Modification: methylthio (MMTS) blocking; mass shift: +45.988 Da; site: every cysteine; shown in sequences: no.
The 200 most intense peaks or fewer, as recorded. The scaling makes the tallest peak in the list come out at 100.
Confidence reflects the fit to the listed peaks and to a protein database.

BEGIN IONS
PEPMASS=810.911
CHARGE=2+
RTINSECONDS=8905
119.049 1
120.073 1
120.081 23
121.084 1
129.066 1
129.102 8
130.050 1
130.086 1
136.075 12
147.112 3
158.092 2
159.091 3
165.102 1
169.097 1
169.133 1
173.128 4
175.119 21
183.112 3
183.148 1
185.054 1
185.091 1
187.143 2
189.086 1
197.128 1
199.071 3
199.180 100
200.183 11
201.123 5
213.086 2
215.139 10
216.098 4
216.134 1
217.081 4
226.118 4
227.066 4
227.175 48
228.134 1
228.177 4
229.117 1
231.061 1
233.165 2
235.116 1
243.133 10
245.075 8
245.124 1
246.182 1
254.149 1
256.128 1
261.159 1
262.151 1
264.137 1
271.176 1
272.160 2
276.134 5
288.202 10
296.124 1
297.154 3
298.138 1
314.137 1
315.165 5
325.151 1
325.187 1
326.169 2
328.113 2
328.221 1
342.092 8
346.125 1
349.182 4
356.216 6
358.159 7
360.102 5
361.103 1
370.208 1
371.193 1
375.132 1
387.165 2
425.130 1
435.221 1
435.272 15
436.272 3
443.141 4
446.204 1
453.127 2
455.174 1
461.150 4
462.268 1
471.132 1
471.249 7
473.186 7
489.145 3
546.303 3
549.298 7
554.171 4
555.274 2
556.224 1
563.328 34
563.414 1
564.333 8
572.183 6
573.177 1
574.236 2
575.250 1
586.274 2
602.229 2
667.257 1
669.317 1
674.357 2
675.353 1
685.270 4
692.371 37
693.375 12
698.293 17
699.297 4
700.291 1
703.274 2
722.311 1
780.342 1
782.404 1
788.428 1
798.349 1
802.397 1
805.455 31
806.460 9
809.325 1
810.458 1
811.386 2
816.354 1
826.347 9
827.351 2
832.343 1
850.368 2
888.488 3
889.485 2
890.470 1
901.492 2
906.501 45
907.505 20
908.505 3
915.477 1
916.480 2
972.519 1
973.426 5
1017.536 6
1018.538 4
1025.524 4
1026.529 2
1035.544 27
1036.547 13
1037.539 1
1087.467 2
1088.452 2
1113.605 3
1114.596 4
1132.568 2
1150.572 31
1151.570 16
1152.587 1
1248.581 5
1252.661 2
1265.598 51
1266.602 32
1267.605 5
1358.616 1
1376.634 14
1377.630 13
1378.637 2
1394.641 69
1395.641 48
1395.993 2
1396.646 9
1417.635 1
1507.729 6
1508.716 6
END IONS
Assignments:
199.18: a_2
1394.64: y_11
1265.60: y_10
227.18: b_2
1395.64: y_11 isotope
906.50: y_7
692.37: y_5
563.33: y_4
1266.60: y_10 isotope
805.46: y_6
1150.57: y_9
1035.54: y_8
120.08: imm. F
175.12: y_1
907.51: y_7 isotope
1151.57: y_9 isotope
435.27: y_3
1376.63: y_11-H2O
1377.63: y_11-H2O isotope
1036.55: y_8 isotope
693.38: y_5 isotope
200.18: a_2 isotope
288.20: y_2
243.13: internal-LE
215.14: internal-TL
806.46: y_6 isotope
1396.65: y_11 2nd isotope
245.08: internal-ED
342.09: internal-EDD-H2O
564.33: y_4 isotope
358.16: internal-LED
473.19: internal-LEDD
471.25: b_4
1017.54: y_8-H2O
1507.73: y_12
356.22: b_3
360.10: internal-EDD
1248.58: y_10-NH3
1267.61: y_10 2nd isotope
276.13: internal-QF
227.07: internal-ED-H2O
228.18: b_2 isotope
461.15: internal-DDET
1018.54: y_8-H2O isotope
217.08: internal-ED-CO
546.30: y_4-NH3
908.51: y_7 2nd isotope
436.27: y_3 isotope
489.15: internal-EDDE
888.49: y_7-H2O
1378.64: y_11-H2O 2nd isotope
233.17: internal-FL-CO
1132.57: y_9-H2O
328.11: internal-DET-H2O
187.14: internal-TL-CO
586.27: b_5
889.49: y_7-H2O isotope
158.09: y_1-NH3
674.36: y_5-H2O
816.35: b_7
346.13: internal-DET
231.06: internal-DD
798.35: b_7-H2O
197.13: internal-TL-H2O
371.19: internal-LEQ
361.10: internal-EDD isotope
788.43: y_6-NH3
328.22: a_3
802.40: prec-NH3^2
261.16: internal-FL
271.18: y_2-NH3
121.08: imm. F isotope
Call: LLEDDETLEQFLR - 99%
Cleavages seen: 12 of 12
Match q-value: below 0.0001
From protein: Fimbrin (SAC6, P32599)
Position in protein: 274-286
Organism: Saccharomyces cerevisiae
Measured neutral mass: 1619.807 Da

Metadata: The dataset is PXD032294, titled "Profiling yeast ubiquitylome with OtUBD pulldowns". The sample was sourced from Saccharomyces cerevisiae. Protease for the digest: trypsin. Mass spectrometer used: Q Exactive.